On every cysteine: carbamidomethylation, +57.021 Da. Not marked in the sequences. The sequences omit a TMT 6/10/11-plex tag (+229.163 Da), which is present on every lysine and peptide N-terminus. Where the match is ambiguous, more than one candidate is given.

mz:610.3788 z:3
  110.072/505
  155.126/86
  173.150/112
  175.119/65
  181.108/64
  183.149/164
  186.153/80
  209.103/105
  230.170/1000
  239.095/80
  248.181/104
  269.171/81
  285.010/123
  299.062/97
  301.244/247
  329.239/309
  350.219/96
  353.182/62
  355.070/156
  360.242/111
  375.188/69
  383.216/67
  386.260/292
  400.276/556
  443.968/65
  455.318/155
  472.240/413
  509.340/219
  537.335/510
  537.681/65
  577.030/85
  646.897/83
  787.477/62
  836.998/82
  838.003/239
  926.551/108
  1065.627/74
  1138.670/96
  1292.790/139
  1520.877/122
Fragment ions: y4 at 375.188, y5 at 472.240, y7 at 926.551, y10 at 1292.790, y10^2 at 646.897, b1 at 329.239, b2 at 400.276, b3 at 537.335, b3^2 at 269.171, y8-17 at 1065.627, a1 at 301.244, a3 at 509.340, int. AH-28 at 181.108, int. AH at 209.103, int. PPSA at 353.182, int. PK at 455.318, Imm-H at 110.072, cleaved tag at 230.170
Interpretation: VAHPIRPKPPSAT 0.99
Modified residues: only the fixed ones; Molecular formula: C78[13C]8H143N21[15N]2O20; Theoretical neutral mass: 1828.1089 Da; Precursor mass error: +3.1 ppm; Share of listed intensity explained: 66%; Cleavages seen: 6 of 12; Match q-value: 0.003; Protein match: Pre-mRNA-processing factor 19 (PRPF19, Q9UMS4); Specificity: one end was not made by the enzyme

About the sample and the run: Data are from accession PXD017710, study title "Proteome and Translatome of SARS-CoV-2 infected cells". The biological source of the sample is Homo sapiens. Protease: trypsin. The mass spectrometer used was Q Exactive HF, with HCD as the fragmentation method.